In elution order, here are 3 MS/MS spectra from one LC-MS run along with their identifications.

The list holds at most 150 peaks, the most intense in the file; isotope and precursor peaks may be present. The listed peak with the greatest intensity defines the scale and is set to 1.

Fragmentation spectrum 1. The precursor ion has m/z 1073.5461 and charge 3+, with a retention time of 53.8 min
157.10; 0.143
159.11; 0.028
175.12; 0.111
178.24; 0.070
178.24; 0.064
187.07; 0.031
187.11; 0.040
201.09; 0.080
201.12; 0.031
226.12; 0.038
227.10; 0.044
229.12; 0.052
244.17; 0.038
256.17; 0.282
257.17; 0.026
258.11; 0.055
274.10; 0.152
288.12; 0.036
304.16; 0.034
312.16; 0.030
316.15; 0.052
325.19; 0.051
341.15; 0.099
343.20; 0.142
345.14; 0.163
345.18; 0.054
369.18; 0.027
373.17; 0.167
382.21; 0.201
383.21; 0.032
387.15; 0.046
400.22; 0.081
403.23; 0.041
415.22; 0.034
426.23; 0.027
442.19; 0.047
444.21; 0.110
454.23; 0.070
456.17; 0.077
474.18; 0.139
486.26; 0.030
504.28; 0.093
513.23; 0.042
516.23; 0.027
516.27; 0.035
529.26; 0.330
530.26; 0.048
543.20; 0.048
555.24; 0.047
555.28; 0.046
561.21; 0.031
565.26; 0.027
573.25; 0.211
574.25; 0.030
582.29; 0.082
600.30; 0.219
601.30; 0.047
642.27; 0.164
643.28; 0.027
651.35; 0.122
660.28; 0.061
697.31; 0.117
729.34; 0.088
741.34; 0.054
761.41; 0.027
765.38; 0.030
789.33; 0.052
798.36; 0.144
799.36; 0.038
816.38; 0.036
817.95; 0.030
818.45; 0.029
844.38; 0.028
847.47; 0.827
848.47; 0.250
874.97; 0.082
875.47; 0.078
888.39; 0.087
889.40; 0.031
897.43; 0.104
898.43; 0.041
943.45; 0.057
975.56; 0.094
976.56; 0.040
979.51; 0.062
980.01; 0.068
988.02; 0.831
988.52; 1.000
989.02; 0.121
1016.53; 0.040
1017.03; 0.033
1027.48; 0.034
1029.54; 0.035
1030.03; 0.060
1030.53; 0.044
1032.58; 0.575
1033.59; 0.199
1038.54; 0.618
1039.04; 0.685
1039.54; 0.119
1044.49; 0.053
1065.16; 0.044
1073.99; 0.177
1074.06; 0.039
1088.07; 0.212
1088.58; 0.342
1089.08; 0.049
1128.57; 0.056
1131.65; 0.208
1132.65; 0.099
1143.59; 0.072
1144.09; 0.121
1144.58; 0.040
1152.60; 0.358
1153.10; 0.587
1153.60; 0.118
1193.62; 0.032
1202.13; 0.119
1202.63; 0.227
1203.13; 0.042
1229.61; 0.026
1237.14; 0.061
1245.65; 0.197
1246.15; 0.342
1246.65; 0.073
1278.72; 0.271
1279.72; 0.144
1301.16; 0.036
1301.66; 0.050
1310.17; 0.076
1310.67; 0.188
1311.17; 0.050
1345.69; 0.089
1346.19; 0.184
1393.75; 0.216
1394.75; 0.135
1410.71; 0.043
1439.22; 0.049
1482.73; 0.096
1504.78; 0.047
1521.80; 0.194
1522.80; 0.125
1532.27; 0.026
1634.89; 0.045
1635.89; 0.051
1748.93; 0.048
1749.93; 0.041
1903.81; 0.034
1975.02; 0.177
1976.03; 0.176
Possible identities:
1. [+43.0058]-IVSGEAESVEVTPENLQDFVGKPVFTVER - 0.90
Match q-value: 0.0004
Organism: Homo sapiens
Precursor neutral mass: 3217.616 Da
Labelled peaks: 157.10 is b1; 159.11 is internal-VS-28; 175.12 is y1; 187.07 is internal-GE; 187.11 is internal-VS; 201.09 is internal-EA; 201.12 is internal-VT; 227.10 is internal-PE; 229.12 is internal-VE; 256.17 is b2; 257.17 is b2 13C; 258.11 is internal-GEA; 274.10 is internal-SGE; 288.12 is internal-AES; 304.16 is y2; 316.15 is internal-ESV; 325.19 is b3-18; 341.15 is internal-PEN; 343.20 is b3; 345.14 is internal-SGEA; 373.17 is internal-VSGE; 382.21 is b4-18; 383.21 is b4-18 13C; 387.15 is internal-GEAE; 400.22 is b4; 403.23 is y3; 415.22 is internal-SVEV; 442.19 is internal-TPEN; 454.23 is internal-PENL; 504.28 is y4; 529.26 is b5; 530.26 is b5 13C; 582.29 is b6-18; 600.30 is b6; 601.30 is b6 13C; 651.35 is y5; 697.31 is internal-PENLQD; 729.34 is b7; 761.41 is y13(2+); 798.36 is b8-18; 799.36 is b8-18 13C; 816.38 is b8; 817.95 is y14(2+); 818.45 is y14(2+) 13C; 847.47 is y7; 848.47 is y7 13C; 874.97 is y15(2+); 875.47 is y15(2+) 13C; 897.43 is b9-18; 898.43 is b9-18 13C; 975.56 is y8; 976.56 is y8 13C; 979.51 is y17-17(2+); 980.01 is y17-17(2+) 13C; 988.02 is y17(2+); 988.52 is y17(2+) 13C; 989.02 is y17(2+) 13C2; 1029.54 is y18-18(2+); 1030.03 is y18-17(2+); 1030.53 is y18-17(2+) 13C; 1032.58 is y9; 1033.59 is y9 13C; 1038.54 is y18(2+); 1039.04 is y18(2+) 13C; 1039.54 is y18(2+) 13C2; 1088.07 is y19(2+); 1088.58 is y19(2+) 13C; 1089.08 is y19(2+) 13C2; 1131.65 is y10; 1132.65 is y10 13C; 1143.59 is y20-18(2+); 1144.09 is y20-17(2+); 1144.58 is y20-17(2+) 13C; 1152.60 is y20(2+); 1153.10 is y20(2+) 13C; 1153.60 is y20(2+) 13C2; 1193.62 is y21-17(2+); 1202.13 is y21(2+); 1202.63 is y21(2+) 13C; 1203.13 is y21(2+) 13C2; 1237.14 is y22-17(2+); 1245.65 is y22(2+); 1246.15 is y22(2+) 13C; 1246.65 is y22(2+) 13C2; 1278.72 is y11; 1279.72 is y11 13C; 1301.16 is y23-18(2+); 1301.66 is y23-18(2+) 13C; 1310.17 is y23(2+); 1310.67 is y23(2+) 13C; 1311.17 is y23(2+) 13C2; 1345.69 is y24(2+); 1346.19 is y24(2+) 13C; 1393.75 is y12; 1394.75 is y12 13C; 1504.78 is y13-17; 1521.80 is y13; 1522.80 is y13 13C; 1634.89 is y14; 1635.89 is y14 13C; 1748.93 is y15; 1749.93 is y15 13C; 1975.02 is y17; 1976.03 is y17 13C

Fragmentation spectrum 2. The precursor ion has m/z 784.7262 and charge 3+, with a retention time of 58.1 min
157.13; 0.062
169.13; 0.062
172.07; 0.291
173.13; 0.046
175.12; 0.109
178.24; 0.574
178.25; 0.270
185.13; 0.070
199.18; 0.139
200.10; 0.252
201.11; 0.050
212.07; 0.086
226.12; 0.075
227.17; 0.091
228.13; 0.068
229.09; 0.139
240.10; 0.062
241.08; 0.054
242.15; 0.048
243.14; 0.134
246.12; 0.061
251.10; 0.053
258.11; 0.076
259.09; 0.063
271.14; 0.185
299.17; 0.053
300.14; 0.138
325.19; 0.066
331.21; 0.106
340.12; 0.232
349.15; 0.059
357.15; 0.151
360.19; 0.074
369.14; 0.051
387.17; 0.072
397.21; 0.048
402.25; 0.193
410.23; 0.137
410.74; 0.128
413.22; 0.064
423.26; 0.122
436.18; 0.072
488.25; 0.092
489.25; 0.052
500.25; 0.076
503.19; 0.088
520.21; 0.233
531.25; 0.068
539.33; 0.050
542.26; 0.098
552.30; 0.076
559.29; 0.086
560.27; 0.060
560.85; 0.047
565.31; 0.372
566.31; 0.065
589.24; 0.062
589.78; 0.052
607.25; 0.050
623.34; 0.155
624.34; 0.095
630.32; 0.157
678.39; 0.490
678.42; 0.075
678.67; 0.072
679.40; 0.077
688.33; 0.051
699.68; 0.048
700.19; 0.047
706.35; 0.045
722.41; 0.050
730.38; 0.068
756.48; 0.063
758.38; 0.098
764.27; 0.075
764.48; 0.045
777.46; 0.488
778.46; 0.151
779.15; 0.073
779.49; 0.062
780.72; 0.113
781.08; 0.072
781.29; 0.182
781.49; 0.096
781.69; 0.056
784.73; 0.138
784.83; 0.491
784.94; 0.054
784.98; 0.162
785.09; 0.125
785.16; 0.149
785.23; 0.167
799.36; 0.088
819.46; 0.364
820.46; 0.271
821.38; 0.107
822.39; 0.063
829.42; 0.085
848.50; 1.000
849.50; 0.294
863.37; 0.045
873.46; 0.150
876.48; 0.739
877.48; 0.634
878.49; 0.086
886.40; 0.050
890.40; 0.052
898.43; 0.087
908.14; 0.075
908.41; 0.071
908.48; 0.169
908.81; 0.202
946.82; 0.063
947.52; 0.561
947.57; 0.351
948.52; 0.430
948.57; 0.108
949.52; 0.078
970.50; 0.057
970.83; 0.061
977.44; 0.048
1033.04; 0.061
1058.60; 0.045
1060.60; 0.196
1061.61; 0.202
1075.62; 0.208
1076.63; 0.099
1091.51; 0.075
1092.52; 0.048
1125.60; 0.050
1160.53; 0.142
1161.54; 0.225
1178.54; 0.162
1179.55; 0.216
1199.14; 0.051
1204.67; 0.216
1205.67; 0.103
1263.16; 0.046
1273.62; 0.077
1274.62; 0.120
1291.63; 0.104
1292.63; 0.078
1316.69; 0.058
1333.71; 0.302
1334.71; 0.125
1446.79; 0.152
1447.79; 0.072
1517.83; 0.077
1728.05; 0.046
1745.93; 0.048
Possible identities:
1. [+43.0058]-QGQYSPMAIEEQVAVIYAGVR - 0.90
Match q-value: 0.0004
Organism: Homo sapiens
Precursor neutral mass: 2351.157 Da
Labelled peaks: 172.07 is b1; 175.12 is y1; 212.07 is b2-17; 228.13 is internal-AGV; 229.09 is b2; 299.17 is internal-QVA; 300.14 is internal-PMA; 331.21 is y3; 340.12 is b3-17; 349.15 is internal-GQY; 357.15 is b3; 387.17 is internal-SPMA; 402.25 is y4; 413.22 is internal-PMAI; 436.18 is internal-GQYS; 503.19 is b4-17; 520.21 is b4; 542.26 is internal-PMAIE; 565.31 is y5; 566.31 is y5 13C; 589.24 is b5-18; 607.25 is b5; 678.39 is y6; 679.40 is y6 13C; 777.46 is y7; 778.46 is y7 13C; 848.50 is y8; 849.50 is y8 13C; 873.46 is y16(2+); 947.57 is y9; 948.57 is y9 13C; 1058.60 is y10-17; 1075.62 is y10; 1076.63 is y10 13C; 1204.67 is y11; 1205.67 is y11 13C; 1316.69 is y12-17; 1333.71 is y12; 1334.71 is y12 13C; 1446.79 is y13; 1447.79 is y13 13C; 1517.83 is y14; 1745.93 is y16

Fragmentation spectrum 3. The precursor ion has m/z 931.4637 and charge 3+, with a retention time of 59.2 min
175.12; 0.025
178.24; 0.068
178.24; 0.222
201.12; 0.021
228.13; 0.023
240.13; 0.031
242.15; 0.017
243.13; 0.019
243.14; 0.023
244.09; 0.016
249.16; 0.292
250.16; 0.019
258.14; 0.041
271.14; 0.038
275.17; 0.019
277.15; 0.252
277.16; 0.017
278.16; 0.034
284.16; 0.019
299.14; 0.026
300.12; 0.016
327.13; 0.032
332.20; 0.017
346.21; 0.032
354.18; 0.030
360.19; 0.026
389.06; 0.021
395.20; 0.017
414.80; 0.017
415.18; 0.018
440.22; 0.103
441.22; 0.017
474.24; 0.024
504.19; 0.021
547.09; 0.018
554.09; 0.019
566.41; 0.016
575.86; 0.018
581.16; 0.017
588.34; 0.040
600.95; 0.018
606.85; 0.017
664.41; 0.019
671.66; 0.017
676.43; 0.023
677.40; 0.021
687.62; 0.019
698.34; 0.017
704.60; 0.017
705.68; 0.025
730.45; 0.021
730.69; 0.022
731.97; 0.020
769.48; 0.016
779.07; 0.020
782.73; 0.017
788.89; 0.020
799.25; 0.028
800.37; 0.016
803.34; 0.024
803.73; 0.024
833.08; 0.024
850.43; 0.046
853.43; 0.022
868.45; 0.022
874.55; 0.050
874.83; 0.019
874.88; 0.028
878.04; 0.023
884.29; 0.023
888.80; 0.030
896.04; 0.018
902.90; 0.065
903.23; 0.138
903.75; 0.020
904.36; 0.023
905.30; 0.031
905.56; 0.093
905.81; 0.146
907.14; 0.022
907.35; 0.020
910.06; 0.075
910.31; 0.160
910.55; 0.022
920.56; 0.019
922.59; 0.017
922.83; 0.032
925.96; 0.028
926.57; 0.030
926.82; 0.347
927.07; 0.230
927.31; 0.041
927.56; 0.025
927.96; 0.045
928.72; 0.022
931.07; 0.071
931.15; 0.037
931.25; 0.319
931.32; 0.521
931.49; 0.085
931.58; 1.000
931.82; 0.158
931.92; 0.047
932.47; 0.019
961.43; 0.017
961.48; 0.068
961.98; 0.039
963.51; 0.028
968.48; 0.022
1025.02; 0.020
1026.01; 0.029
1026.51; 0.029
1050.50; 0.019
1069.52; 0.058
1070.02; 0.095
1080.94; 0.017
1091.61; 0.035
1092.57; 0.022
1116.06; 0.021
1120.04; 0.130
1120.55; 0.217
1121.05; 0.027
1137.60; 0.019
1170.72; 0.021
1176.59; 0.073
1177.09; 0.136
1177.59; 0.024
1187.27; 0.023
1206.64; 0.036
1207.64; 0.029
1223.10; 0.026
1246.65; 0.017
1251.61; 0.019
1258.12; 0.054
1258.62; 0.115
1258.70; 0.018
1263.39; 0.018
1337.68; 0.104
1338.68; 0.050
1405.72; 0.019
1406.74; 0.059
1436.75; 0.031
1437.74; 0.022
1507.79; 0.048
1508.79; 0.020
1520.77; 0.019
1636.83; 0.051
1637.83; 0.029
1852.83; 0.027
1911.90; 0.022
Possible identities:
1. LYYLTSEADVEAVMDKLFDELAQK isolated at M+1 - 0.99
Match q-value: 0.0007
Organism: Homo sapiens
Precursor neutral mass: 2791.369 Da (M+1 peak)
Labelled peaks: 249.16 is a2; 250.16 is a2 13C; 258.14 is y2-17; 275.17 is y2; 277.15 is b2; 278.16 is b2 13C; 346.21 is y3; 415.18 is internal-EADV; 440.22 is b3; 441.22 is b3 13C; 474.24 is internal-VMDK; 588.34 is y5; 850.43 is y7; 868.45 is y15(2+); 925.96 is y16(2+); 961.48 is y17(2+); 961.98 is y17(2+) 13C; 963.51 is y8; 1026.01 is y18(2+); 1026.51 is y18(2+) 13C; 1069.52 is y19(2+); 1070.02 is y19(2+) 13C; 1091.61 is y9; 1120.04 is y20(2+); 1120.55 is y20(2+) 13C; 1121.05 is y20(2+) 13C2; 1176.59 is y21(2+); 1177.09 is y21(2+) 13C; 1177.59 is y21(2+) 13C2; 1206.64 is y10; 1207.64 is y10 13C; 1258.12 is y22(2+); 1258.62 is y22(2+) 13C; 1337.68 is y11; 1338.68 is y11 13C; 1436.75 is y12; 1437.74 is y12 13C; 1507.79 is y13; 1508.79 is y13 13C; 1636.83 is y14; 1637.83 is y14 13C

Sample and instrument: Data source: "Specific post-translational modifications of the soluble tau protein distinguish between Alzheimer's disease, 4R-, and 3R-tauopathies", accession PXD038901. Origin (species): Homo sapiens. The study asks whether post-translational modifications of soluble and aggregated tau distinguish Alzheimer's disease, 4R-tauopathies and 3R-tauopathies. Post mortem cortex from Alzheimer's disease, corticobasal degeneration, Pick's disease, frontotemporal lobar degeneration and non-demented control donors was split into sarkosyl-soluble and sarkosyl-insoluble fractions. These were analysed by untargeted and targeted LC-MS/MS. Sample details: material: post mortem brain cortex. Digestion enzyme: trypsin. The peptide ions were fragmented by HCD; the mass spectrometer was Orbitrap Fusion Lumos.